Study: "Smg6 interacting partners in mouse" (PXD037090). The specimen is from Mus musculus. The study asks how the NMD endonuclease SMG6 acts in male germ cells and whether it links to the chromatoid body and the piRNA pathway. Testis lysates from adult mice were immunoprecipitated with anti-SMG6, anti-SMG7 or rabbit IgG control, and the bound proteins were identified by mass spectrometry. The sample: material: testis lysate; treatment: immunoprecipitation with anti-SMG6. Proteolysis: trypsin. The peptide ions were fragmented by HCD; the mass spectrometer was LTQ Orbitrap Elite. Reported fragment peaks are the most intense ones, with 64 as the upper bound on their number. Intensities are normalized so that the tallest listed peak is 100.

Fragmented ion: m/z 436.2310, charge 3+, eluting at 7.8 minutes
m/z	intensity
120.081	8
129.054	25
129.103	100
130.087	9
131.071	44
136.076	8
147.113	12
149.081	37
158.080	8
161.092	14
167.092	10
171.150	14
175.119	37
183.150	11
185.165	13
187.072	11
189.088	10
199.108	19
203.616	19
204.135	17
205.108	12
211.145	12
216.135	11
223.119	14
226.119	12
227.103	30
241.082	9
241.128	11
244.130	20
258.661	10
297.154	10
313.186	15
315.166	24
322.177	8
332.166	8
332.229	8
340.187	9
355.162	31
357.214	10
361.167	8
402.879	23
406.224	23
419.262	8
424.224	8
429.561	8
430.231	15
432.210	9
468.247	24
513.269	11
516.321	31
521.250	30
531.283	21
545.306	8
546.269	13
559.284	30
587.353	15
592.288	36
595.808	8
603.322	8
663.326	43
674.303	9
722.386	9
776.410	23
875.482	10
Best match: TSDKVIAADCKR
Estimated confidence: 99%
Mods: none; Elemental formula: C53H95N17O19S; Matched intensity: 28%; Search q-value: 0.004; Protein match: Telomerase-binding protein EST1A (Smg6, P61406); Residues: 1115-1126; Taxon: Mus musculus; Residues whose order the peaks leave open: D3-K4, C10-K11
Fragment matches: 161.092 a(2) | 175.119 y(1) | 189.088 b(2) | 203.616 y(3)^2+ | 332.166 y(6)^2+ | 406.224 y(3) | 430.231 prec-H2O^3+ | 432.210 b(4) | 513.269 b(5)-H2O | 521.250 y(4) | 531.283 b(5) | 592.288 y(5) | 603.322 y(11)^2+ | 663.326 y(6) | 776.410 y(7) | 875.482 y(8)